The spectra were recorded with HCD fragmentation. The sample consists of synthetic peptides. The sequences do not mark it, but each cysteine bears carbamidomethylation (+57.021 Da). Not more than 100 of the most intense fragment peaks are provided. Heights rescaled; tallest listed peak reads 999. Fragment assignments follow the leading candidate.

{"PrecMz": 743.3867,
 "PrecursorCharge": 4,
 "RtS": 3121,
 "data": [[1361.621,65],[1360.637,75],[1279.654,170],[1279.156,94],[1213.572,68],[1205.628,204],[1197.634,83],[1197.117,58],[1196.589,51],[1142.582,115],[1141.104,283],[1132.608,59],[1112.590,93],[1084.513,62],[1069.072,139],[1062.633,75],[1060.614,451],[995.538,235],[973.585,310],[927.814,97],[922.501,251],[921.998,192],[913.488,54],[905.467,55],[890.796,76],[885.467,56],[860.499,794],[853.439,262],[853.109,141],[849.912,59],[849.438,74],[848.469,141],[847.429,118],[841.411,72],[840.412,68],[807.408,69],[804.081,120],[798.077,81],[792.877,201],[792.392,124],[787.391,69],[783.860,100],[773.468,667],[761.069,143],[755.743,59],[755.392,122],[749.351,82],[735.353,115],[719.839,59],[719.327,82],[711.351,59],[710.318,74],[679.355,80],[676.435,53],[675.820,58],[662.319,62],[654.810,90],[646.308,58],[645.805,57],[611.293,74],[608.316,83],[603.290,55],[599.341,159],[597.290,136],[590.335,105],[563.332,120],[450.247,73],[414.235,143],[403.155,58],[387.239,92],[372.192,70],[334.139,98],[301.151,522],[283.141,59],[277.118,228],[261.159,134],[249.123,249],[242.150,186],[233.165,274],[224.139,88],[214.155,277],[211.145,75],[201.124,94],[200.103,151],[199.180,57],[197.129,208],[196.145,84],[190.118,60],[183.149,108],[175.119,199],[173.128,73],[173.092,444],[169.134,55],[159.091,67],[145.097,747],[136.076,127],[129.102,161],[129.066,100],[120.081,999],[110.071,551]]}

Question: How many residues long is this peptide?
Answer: Number of residues: 26.

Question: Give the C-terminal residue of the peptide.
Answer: The residue is arginine (R).

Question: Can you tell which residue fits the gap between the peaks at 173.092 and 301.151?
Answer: For a gap of 128.059, the match is glutamine (Q), with residue mass 128.059.

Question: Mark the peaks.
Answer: 175.119 is y1 +R | 450.247 is y3 +QF | 563.332 is y4 +L | 773.468 is y6 +PL | 387.239 is y6 2+ | 860.499 is y7 +S | 973.585 is y8 +I | 1060.614 is y9 +S | 599.341 is y10 2+ +H | 848.469 is y15 2+ | 921.998 is y16 2+ +F | 995.538 is y17 2+ +F | 1069.072 is y18 2+ +F | 1112.590 is y19 2+ +S | 1141.104 is y20 2+ +G | 761.069 is y20 3+ | 1205.628 is y21 2+ +E | 804.081 is y21 3+ | 1279.156 is y22 2+ +F | 853.109 is y22 3+ | 890.796 is y23 3+ +L | 173.092 is b2 +TA | 301.151 is b3 +Q | 414.235 is b4 +L | 590.335 is y10-H2O 2+ | 913.488 is y16-NH3 2+ | 1197.117 is y21-NH3 2+ | 283.141 is b3-H2O | 145.097 is a2 | 173.128 is internal SI-CO | 183.149 is internal PL-CO | 200.103 is internal AQ | 201.124 is internal SI | 211.145 is internal PL | 214.155 is internal QL-CO | 233.165 is internal LF-CO | 242.150 is internal QL | 249.123 is internal FE-CO | 261.159 is internal LF | 277.118 is internal FE | 334.139 is internal FEG | 110.071 is imm H | 120.081 is imm F | 853.439 is y22 3+ iso1 | 922.501 is y16 2+ iso1 | 1279.654 is y22 2+ iso1

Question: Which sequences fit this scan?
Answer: TAQLFEGSFFFSRSPAHSISPLLQFR
Confidence in the match: 99%

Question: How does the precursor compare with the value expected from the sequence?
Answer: That is an error of -0.4 ppm, since the calculated m/z is 743.3870.